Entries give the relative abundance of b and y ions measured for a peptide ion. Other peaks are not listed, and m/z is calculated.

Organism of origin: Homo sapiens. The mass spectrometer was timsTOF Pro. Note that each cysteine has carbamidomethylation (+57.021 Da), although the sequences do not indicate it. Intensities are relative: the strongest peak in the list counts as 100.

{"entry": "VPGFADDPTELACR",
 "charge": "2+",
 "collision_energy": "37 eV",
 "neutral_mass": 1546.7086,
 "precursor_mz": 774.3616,
 "msms": [[254.150, 20, "b3"], [335.150, 29, "y2"], [401.218, 25, "b4"], [406.187, 49, "y3"], [472.255, 62, "b5"], [519.271, 36, "y4"], [587.282, 28, "b6"], [648.313, 25, "y5"], [702.309, 57, "b7"], [749.361, 32, "y6"], [846.414, 100, "y7"], [900.410, 25, "b9"], [961.441, 28, "y8"], [1029.452, 5, "b10"], [1076.468, 38, "y9"], [1142.536, 13, "b11"], [1147.505, 24, "y10"], [1294.573, 13, "y11"], [1351.595, 14, "y12"], [1448.647, 17, "y13"]]}

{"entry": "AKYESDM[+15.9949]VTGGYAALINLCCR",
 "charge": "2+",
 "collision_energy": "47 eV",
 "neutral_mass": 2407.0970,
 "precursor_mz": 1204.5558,
 "msms": [[579.277, 40, "b5"], [608.264, 100, "y4"], [694.304, 79, "b6"], [722.307, 79, "y5"], [835.391, 17, "y6"], [940.408, 88, "b8"], [948.475, 90, "y7"], [1041.456, 78, "b9"], [1090.550, 19, "y9"]]}

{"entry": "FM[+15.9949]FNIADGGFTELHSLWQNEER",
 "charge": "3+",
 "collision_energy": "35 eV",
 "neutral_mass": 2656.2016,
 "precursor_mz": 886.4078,
 "msms": [[274.127, 85, "y4^2+"], [295.111, 67, "b2"], [304.162, 28, "y2"], [442.180, 34, "b3"], [556.222, 93, "b4"], [599.784, 37, "y9^2+"], [669.307, 45, "b5"], [675.306, 62, "y5"], [740.344, 50, "b6"], [771.371, 27, "y12^2+"], [844.905, 42, "y13^2+"], [855.371, 26, "b7"], [861.385, 46, "y6"], [898.919, 93, "b16^2+"], [901.926, 63, "y15^2+"], [959.440, 88, "y16^2+"], [974.469, 27, "y7"], [991.959, 12, "b17^2+"], [994.958, 100, "y17^2+"], [1051.500, 62, "y18^2+"], [1061.501, 49, "y8"], [1108.522, 25, "y19^2+"], [1182.056, 71, "y20^2+"], [1198.560, 23, "y9"], [1217.530, 9, "b11"], [1440.687, 22, "y11"]]}

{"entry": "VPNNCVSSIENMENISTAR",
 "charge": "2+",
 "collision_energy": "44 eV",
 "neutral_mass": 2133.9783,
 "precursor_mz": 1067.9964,
 "msms": [[347.204, 75, "y3"], [425.214, 72, "b4"], [434.236, 76, "y4"], [585.245, 100, "b5"], [661.363, 84, "y6"], [684.313, 63, "b6"], [771.345, 69, "b7"], [921.446, 65, "y8"], [1035.489, 63, "y9"], [1100.504, 71, "b10"], [1164.531, 88, "y10"], [1364.647, 31, "y12"], [1474.630, 59, "b13"]]}

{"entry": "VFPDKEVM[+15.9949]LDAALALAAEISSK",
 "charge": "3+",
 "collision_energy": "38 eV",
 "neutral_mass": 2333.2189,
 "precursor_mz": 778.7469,
 "msms": [[247.144, 28, "b2"], [321.177, 43, "y3"], [434.261, 28, "y4"], [445.253, 39, "y9^2+"], [537.314, 51, "y11^2+"], [538.278, 49, "b9^2+"], [563.304, 47, "y5"], [587.319, 22, "b5"], [595.792, 42, "b10^2+"], [630.346, 16, "y13^2+"], [631.310, 29, "b11^2+"], [634.341, 96, "y6"], [666.829, 73, "b12^2+"], [705.378, 100, "y7"], [716.361, 18, "b6"], [723.371, 49, "b13^2+"], [758.889, 51, "b14^2+"], [815.430, 7, "b7"], [818.462, 91, "y8"], [886.469, 14, "b17^2+"], [889.499, 86, "y9"], [962.465, 26, "b8"], [996.022, 27, "y19^2+"], [1002.583, 49, "y10"], [1044.548, 41, "y20^2+"], [1073.620, 36, "y11"], [1075.549, 37, "b9"], [1118.083, 43, "y21^2+"], [1144.657, 16, "y12"], [1190.576, 25, "b10"], [1259.684, 16, "y13"], [1261.613, 13, "b11"]]}

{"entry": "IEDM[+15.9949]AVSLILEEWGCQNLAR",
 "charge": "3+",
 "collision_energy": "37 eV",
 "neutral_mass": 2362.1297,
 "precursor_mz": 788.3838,
 "msms": [[246.156, 45, "y2"], [358.161, 59, "b3"], [359.240, 30, "y3"], [473.283, 33, "y4"], [502.740, 17, "y8^2+"], [505.196, 17, "b4"], [576.233, 17, "b5"], [601.342, 16, "y5"], [675.302, 47, "b6"], [688.325, 57, "y11^2+"], [761.372, 100, "y6"], [762.334, 20, "b7"], [818.394, 46, "y7"], [875.418, 7, "b8"], [988.502, 16, "b9"], [1004.473, 15, "y8"], [1133.516, 7, "y9"], [1359.671, 18, "b12"], [1601.810, 9, "y13"]]}

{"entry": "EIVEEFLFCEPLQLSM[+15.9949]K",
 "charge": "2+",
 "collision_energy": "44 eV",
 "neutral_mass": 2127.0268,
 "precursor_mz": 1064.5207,
 "msms": [[294.148, 68, "y2"], [342.202, 57, "b3"], [381.180, 100, "y3"], [471.245, 58, "b4"], [494.264, 52, "y4"], [622.323, 33, "y5"], [735.407, 56, "y6"], [747.356, 61, "b6"], [832.460, 49, "y7"], [860.440, 79, "b7"], [1167.539, 24, "b9"], [1268.601, 20, "y10"]]}

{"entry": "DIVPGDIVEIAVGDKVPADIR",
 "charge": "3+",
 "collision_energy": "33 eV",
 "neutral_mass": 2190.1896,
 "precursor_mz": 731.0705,
 "msms": [[229.118, 36, "b2"], [288.203, 46, "y2"], [328.187, 27, "b3"], [399.745, 11, "y7^2+"], [403.230, 8, "y3"], [457.259, 8, "y8^2+"], [474.267, 8, "y4"], [482.261, 15, "b5"], [485.769, 11, "y9^2+"], [535.304, 8, "y10^2+"], [570.822, 24, "y11^2+"], [571.320, 46, "y5"], [627.364, 9, "y12^2+"], [670.388, 13, "y6"], [691.886, 16, "y13^2+"], [710.372, 9, "b7"], [741.420, 10, "y14^2+"], [797.962, 11, "y15^2+"], [798.483, 24, "y7"], [855.475, 11, "y16^2+"], [883.986, 32, "y17^2+"], [913.510, 5, "y8"], [932.512, 100, "y18^2+"], [952.504, 4, "b19^2+"], [970.532, 17, "y9"], [982.047, 16, "y19^2+"], [1069.600, 11, "y10"], [1140.637, 9, "y11"], [1253.721, 12, "y12"], [1382.764, 5, "y13"]]}

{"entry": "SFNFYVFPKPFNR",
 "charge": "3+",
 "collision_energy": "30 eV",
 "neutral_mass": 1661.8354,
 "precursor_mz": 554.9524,
 "msms": [[235.108, 100, "b2"], [436.230, 83, "y3"], [453.253, 72, "y7^2+"], [496.219, 22, "b4"], [502.787, 41, "y8^2+"], [533.283, 99, "y4"], [584.319, 41, "y9^2+"], [614.313, 40, "b10^2+"], [657.853, 58, "y10^2+"], [661.378, 11, "y5"], [714.875, 41, "y11^2+"], [758.431, 41, "y6"], [905.499, 62, "y7"], [1004.568, 23, "y8"], [1167.631, 35, "y9"]]}

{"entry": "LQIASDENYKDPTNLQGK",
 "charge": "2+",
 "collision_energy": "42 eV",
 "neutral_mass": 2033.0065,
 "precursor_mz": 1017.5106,
 "msms": [[204.134, 82, "y2"], [242.150, 51, "b2"], [332.193, 60, "y3"], [355.234, 41, "b3"], [426.271, 55, "b4"], [445.277, 48, "y4"], [513.303, 10, "b5"], [559.320, 58, "y5"], [628.330, 75, "b6"], [660.367, 58, "y6"], [757.420, 100, "y7"], [871.416, 46, "b8"], [872.447, 49, "y8"], [1000.542, 49, "y9"], [1034.479, 51, "b9"], [1162.574, 23, "b10"], [1163.605, 42, "y10"], [1277.601, 51, "b11"], [1277.648, 9, "y11"], [1406.691, 46, "y12"]]}

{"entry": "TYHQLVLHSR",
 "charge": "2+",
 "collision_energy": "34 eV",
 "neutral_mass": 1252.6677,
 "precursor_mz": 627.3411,
 "msms": [[262.151, 46, "y2"], [399.210, 39, "y3"], [402.177, 92, "b3"], [512.294, 48, "y4"], [530.236, 100, "b4"], [611.362, 51, "y5"], [643.320, 44, "b5"], [724.446, 87, "y6"], [742.388, 67, "b6"], [852.505, 92, "y7"], [989.564, 30, "y8"], [992.531, 70, "b8"]]}

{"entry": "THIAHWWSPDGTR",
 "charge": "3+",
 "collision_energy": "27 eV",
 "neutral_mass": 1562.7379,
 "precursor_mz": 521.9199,
 "msms": [[239.114, 27, "b2"], [273.138, 28, "y5^2+"], [333.188, 37, "y3"], [352.198, 28, "b3"], [373.690, 33, "b6^2+"], [423.235, 25, "b4"], [448.215, 17, "y4"], [466.730, 11, "b7^2+"], [502.733, 24, "y8^2+"], [510.246, 17, "b8^2+"], [545.268, 100, "y5"], [560.294, 25, "b5"], [571.262, 18, "y9^2+"], [606.781, 21, "y10^2+"], [632.300, 21, "y6"], [663.323, 18, "y11^2+"], [731.852, 19, "y12^2+"], [746.373, 22, "b6"], [818.379, 42, "y7"], [1004.458, 32, "y8"], [1019.485, 14, "b8"], [1212.554, 6, "y10"]]}